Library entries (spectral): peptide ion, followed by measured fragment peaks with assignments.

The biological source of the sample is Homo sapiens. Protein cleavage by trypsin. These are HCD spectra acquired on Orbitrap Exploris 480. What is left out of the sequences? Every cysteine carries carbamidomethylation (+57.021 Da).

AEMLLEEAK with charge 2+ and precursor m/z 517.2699
mz:114.055 ab:241
mz:120.081 ab:200
mz:127.087 ab:106
mz:129.102 ab:292 [y1-H2O]
mz:130.086 ab:69 [y1-NH3]
mz:131.081 ab:45
mz:133.043 ab:80
mz:136.076 ab:126
mz:147.113 ab:188 [y1]
mz:155.082 ab:155
mz:171.076 ab:98
mz:173.092 ab:820 [a2]
mz:173.129 ab:47
mz:175.090 ab:55
mz:175.120 ab:82
mz:183.149 ab:98
mz:185.056 ab:50
mz:199.181 ab:83
mz:201.087 ab:831 [b2]
mz:201.123 ab:258 [y2-NH3]
mz:203.066 ab:110
mz:204.135 ab:109
mz:211.145 ab:53
mz:213.087 ab:47
mz:214.119 ab:49
mz:217.137 ab:217
mz:218.149 ab:180 [y2]
mz:227.177 ab:74
mz:227.673 ab:52
mz:229.119 ab:62
mz:231.061 ab:274
mz:233.095 ab:64
mz:240.098 ab:48
mz:241.082 ab:143
mz:242.114 ab:520
mz:242.148 ab:74
mz:243.135 ab:62
mz:245.132 ab:136
mz:258.109 ab:300
mz:287.105 ab:50
mz:302.097 ab:297
mz:307.144 ab:126
mz:313.166 ab:45
mz:329.184 ab:95 [y3-H2O]
mz:332.127 ab:224 [b3]
mz:332.232 ab:88
mz:339.131 ab:77
mz:347.193 ab:133 [y3]
mz:358.214 ab:105 [internal-MLL]
mz:371.156 ab:282
mz:372.177 ab:78 [internal-LEE]
mz:375.237 ab:83
mz:404.160 ab:94
mz:416.206 ab:114
mz:416.706 ab:365
mz:417.216 ab:119
mz:421.187 ab:285
mz:430.236 ab:72
mz:433.138 ab:76
mz:443.212 ab:48 [internal-LEEA]
mz:445.314 ab:72
mz:453.709 ab:223
mz:458.228 ab:108 [y4-H2O]
mz:476.236 ab:274 [y4]
mz:487.260 ab:64 [internal-EMLL]
mz:488.321 ab:207
mz:503.221 ab:44
mz:520.254 ab:250
mz:546.318 ab:46
mz:558.399 ab:97
mz:589.319 ab:711 [y5]
mz:601.405 ab:249
mz:616.300 ab:66
mz:621.269 ab:150
mz:622.262 ab:158
mz:634.325 ab:63
mz:667.324 ab:335
mz:675.336 ab:78
mz:689.436 ab:80
mz:702.404 ab:657 [y6]
mz:706.355 ab:131
mz:715.418 ab:68
mz:732.445 ab:103
mz:734.352 ab:73
mz:735.359 ab:158
mz:760.482 ab:47
mz:765.364 ab:62
mz:774.439 ab:99
mz:778.356 ab:72
mz:790.455 ab:49
mz:791.457 ab:51
mz:796.363 ab:282
mz:803.477 ab:68
mz:804.377 ab:125
mz:806.393 ab:47
mz:832.411 ab:149
mz:833.441 ab:1000 [y7]
mz:907.403 ab:89
mz:921.449 ab:50
mz:962.483 ab:61 [y8]
P(correct): 90%